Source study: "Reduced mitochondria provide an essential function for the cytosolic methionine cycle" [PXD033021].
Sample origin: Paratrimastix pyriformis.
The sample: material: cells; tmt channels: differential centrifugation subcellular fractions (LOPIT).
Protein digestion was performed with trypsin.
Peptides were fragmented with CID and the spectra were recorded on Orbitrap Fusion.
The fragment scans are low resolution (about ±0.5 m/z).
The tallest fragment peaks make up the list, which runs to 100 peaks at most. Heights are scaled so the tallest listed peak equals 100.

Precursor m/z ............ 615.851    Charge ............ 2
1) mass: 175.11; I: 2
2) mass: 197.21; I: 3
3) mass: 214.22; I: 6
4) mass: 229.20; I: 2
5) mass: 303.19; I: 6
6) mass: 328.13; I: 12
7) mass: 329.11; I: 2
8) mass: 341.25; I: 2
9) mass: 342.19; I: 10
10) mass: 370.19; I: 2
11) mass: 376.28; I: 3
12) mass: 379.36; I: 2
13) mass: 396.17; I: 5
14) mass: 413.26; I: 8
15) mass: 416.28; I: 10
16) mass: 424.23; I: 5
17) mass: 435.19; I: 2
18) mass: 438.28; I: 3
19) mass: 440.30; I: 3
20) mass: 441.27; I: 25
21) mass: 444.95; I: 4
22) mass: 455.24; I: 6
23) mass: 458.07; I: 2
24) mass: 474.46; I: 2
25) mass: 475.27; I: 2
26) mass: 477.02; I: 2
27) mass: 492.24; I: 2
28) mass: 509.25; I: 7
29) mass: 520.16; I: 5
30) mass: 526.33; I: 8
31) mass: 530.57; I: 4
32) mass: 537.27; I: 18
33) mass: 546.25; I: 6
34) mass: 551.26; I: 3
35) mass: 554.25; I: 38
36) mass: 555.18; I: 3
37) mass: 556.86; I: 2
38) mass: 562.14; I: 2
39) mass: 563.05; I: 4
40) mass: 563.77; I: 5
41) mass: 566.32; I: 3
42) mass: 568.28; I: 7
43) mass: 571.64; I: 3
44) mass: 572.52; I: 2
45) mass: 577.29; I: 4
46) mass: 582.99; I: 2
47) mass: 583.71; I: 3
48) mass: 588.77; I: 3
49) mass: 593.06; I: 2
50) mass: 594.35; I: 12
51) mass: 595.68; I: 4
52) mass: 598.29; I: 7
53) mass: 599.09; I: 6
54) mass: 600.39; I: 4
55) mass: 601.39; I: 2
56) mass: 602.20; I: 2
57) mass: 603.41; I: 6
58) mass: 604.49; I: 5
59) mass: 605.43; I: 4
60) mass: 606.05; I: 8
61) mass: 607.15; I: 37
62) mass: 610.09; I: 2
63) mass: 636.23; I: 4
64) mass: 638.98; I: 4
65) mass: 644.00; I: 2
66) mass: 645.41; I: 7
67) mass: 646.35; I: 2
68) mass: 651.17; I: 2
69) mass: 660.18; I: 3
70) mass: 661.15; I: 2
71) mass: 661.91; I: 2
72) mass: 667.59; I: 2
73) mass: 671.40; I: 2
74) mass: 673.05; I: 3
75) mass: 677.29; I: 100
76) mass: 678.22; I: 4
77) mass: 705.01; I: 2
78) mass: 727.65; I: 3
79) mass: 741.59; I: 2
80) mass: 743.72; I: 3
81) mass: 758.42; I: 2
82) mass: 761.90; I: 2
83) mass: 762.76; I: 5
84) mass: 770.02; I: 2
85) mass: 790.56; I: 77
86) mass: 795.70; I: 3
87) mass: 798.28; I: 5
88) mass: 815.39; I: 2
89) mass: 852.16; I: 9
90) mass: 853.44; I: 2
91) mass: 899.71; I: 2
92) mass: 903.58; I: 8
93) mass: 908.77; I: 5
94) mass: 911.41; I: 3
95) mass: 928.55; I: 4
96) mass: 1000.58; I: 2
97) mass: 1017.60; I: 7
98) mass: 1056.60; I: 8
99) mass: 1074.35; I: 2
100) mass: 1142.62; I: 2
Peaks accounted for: y(1) (175.11) | y(2) (303.19) | y(3) (416.28) | y(6) (677.29) | y(7) (790.56) | y(8) (903.58) | y(9) (1017.60) | b(2) (214.22) | b(3) (328.13) | b(4) (441.27) | b(5) (554.25) | b(8) (815.39) | b(9) (928.55) | b(10) (1056.60) | y(5)-NH3 (603.41) | b(2)-NH3 (197.21) | b(4)-NH3 (424.23) | b(5)-NH3 (537.27) | b(6)-NH3 (594.35) | a(4) (413.26) | a(5) (526.33) | p-H2O++ (607.15) | b(5) iso1 (555.18) | y(6) iso1 (678.22)
First choice: VNNLLGGFIQR, 0.99
Mods: none
Calculated mass: 1229.6881 Da
Matched intensity: 61%
Backbone bonds with an ion: 7 of 10
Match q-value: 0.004
From protein: DNA helicase (PAPYR_5678, A0ABQ8ULA4)
Position in protein: 1230-1240
Organism: Paratrimastix pyriformis
Neutral mass: 1229.687 Da
Order not fixed by the main ion series: V1-N2, G6-F8